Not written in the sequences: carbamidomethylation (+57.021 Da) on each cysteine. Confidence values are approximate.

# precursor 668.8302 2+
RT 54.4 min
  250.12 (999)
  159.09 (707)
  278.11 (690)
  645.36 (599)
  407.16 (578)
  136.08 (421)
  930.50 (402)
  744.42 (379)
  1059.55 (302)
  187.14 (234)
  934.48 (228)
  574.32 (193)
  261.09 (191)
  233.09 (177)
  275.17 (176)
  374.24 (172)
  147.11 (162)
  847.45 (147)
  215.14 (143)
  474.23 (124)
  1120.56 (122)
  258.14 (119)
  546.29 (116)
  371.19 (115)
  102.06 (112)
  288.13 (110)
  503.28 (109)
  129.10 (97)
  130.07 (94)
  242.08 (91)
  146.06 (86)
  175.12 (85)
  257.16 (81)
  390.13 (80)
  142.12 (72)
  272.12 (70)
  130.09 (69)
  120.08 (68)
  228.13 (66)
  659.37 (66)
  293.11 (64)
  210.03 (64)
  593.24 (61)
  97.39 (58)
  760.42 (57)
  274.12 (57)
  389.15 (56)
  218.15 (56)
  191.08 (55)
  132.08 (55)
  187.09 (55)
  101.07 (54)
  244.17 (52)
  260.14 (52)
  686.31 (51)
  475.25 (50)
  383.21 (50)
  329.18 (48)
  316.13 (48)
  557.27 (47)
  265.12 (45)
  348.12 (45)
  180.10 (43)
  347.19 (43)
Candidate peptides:
  NYEWVAAEVQK, probability 99%
Modifications: none | Monoisotopic mass: 1335.6459 Da | Error: -0.1 ppm | Explained intensity: 72% | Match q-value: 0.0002 | From protein: PurE domain-containing protein (PLOB_00032840, A0ABN8P379) | Protein's organism: Porites lobata | Measured neutral mass: 1335.646 Da | Residues whose order the peaks leave open: N1-Y2
Peak annotations: 250.12 [a2] | 159.09 [W immonium] | 278.11 [b2] | 645.36 [y6] | 407.16 [b3] | 136.08 [Y immonium] | 930.50 [y8] | 744.42 [y7] | 1059.55 [y9] | 574.32 [y5] | 261.09 [b2-NH3] | 275.17 [y2] | 374.24 [y3] | 147.11 [y1] | 258.14 [y2-NH3] | 371.19 [internal VAAE] | 102.06 [E immonium] | 288.13 [internal EW-CO] | 503.28 [y4] | 129.10 [y1-H2O] | 257.16 [y2-H2O] | 390.13 [b3-NH3] | 272.12 [internal AAE] | 130.09 [y1-NH3] | 228.13 [internal VQ] | 293.11 [internal YE] | 593.24 [b4] | 389.15 [b3-H2O] | 101.07 [Q immonium] | 316.13 [internal EW] | 265.12 [internal YE-CO]

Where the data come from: Sample from Porites lobata. Experimental condition: material: coral fragment; extract: host S9 post-mitochondrial protein fraction, tryptic digest. Digestion enzyme: trypsin. Instrument: Q Exactive, HCD.